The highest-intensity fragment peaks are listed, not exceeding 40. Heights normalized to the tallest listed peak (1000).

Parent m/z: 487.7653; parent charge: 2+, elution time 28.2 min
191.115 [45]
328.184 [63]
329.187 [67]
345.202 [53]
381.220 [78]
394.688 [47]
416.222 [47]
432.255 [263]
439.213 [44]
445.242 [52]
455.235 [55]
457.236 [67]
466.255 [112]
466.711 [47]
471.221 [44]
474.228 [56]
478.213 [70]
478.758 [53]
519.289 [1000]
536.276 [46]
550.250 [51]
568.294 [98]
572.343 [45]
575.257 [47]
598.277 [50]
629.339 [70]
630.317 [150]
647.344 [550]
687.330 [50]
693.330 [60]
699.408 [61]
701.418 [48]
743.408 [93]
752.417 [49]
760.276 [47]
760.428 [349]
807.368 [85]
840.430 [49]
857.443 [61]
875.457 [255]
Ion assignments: y5 = 519.289; y6 = 647.344; y7 = 760.428; y4 = 432.255; y8 = 875.457; y6-NH3 = 630.317; y7-NH3 = 743.408; y6-H2O = 629.339; b3 = 328.184; y8-H2O = 857.443; precursor-H2O^2+ = 478.758; b7 = 687.330; b4-NH3 = 439.213
Candidates: {"VDLQSGSIR": "99%"}
Modifications: none; Formula: C40H71N13O15; Monoisotopic mass: 973.5193 Da; Bonds covered: 6 of 8; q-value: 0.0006; Order not fixed by the main ion series: G6-S7, I8-R9

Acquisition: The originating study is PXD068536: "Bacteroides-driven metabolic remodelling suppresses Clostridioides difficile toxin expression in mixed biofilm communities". The sample comes from Phocaeicola dorei CL02T00C15. Sample conditions: strain: CL02T00C15; medium: SAB+ broth. The proteins underwent trypsin digestion. Data acquired on timsTOF Pro.